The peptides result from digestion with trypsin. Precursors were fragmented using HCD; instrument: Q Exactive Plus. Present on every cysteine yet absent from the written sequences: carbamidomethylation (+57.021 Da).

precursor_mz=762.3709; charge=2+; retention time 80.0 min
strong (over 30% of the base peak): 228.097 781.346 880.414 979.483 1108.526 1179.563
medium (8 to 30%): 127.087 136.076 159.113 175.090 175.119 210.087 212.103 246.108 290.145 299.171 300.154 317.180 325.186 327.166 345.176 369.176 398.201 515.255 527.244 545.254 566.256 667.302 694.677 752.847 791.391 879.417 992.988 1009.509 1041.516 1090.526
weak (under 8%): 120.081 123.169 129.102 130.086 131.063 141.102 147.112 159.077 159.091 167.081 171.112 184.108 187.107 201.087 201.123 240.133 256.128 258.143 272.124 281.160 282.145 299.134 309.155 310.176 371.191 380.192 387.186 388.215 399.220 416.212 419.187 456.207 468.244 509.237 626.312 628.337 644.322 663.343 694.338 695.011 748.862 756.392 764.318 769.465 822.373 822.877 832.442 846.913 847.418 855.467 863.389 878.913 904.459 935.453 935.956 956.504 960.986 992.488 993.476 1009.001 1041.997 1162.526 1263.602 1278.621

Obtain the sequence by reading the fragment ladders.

Precursor at m/z 762.3709 and 2+, hence neutral mass 1522.727 Da.

From a start of water plus a proton (19.018), the y ions read from the C-terminal end:
y1 175.119: +156.101 = R
y2 290.145: +115.026 = D
y3 419.187: +129.042 = E
y4 566.256: +147.069 = F
y5 667.302: +101.046 = T
y6 781.346: +114.044 = N
y7 880.414: +99.068 = V
y8 979.483: +99.069 = V
y9 1108.526: +129.043 = possibly E
y10 1179.563: +71.037 = A
y11 1278.621: +99.058 = V
Last y ion to MH+: 245.11 = a gap that this step does not resolve

Series: b; read from: N-terminus; start: a proton (1.007):
b2 159.077: +158.070 = a gap consistent with A + S, or G + T
b3 246.108: +87.031 = S
b4 345.176: +99.068 = V
b5 416.212: +71.036 = A
b6 545.254: +129.042 = possibly E
b7 644.322: +99.068 = V

Combined: {158.070}SVA{129.042}VVNTFEDR. These steps give only the mass of each gap.

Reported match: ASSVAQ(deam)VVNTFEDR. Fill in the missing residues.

The gap of 158.070 is AS, calculated 158.069.
The gap of 129.042 is Q(deam), calculated 129.043.
Calculated mass 1522.726 Da; observed 1522.727 Da.

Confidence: 0.99
Annotation: 120.081 [F immonium] | 159.077 [b2] | 159.113 [internal SV-CO] | 171.112 [internal VA] | 175.119 [y1] | 187.107 [internal SV] | 201.087 [internal AQ(deam)] | 228.097 [b3-H2O] | 240.133 [internal SVA-H2O] | 246.108 [b3] | 258.143 [internal SVA] | 290.145 [y2] | 300.154 [internal VAQ(deam)] | 317.180 [a4] | 327.166 [b4-H2O] | 345.176 [b4] | 387.186 [internal SVAQ(deam)] | 388.215 [a5] | 398.201 [b5-H2O] | 416.212 [b5] | 419.187 [y3] | 527.244 [b6-H2O] | 545.254 [b6] | 566.256 [y4] | 626.312 [b7-H2O] | 644.322 [b7] | 667.302 [y5] | 764.318 [y6-NH3] | 781.346 [y6] | 863.389 [y7-NH3] | 880.414 [y7] | 979.483 [y8] | 1108.526 [y9] | 1162.526 [y10-NH3] | 1179.563 [y10] | 1278.621 [y11]